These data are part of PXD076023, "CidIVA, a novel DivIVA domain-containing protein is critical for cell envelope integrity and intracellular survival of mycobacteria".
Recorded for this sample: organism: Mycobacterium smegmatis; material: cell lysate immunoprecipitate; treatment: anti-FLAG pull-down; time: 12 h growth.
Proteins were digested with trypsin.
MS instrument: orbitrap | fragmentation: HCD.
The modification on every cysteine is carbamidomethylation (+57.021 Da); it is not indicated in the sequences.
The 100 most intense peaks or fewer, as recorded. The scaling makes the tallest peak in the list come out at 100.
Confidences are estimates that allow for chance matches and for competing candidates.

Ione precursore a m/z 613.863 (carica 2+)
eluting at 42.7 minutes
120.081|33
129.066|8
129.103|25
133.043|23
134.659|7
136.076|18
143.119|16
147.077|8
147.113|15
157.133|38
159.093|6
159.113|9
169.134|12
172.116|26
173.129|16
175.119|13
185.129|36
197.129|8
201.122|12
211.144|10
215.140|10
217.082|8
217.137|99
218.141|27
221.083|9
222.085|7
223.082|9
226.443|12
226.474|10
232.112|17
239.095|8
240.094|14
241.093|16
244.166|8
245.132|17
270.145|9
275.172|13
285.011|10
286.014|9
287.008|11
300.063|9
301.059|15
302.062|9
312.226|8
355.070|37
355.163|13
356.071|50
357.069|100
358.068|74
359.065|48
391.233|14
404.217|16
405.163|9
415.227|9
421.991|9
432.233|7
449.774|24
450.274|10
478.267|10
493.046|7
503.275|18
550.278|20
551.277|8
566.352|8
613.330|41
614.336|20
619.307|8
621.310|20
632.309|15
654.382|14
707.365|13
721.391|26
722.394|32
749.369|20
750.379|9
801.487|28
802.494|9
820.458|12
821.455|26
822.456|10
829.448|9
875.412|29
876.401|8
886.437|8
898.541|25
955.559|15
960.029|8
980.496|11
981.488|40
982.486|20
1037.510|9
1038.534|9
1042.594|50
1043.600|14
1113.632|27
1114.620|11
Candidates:
#1 IASGPPLLSPFK (secure, 99%)
Modified residues: none; Molecular formula: C59H95N13O15; Calculated mass: 1225.7071 Da; Intensity explained: 21%; Order not fixed by the main ion series: P6-L8, P10-F11
Explained peaks:
147.113,y1
391.233,y3
478.267,y4
801.487,y7
898.541,y8
449.774,y8++
955.559,y9
1042.594,y10
1113.632,y11
185.129,b2
129.103,y1-H2O
157.133,a2
244.166,a3
120.081,immonium F
450.274,y8++ 13C
802.494,y7 13C
1043.600,y10 13C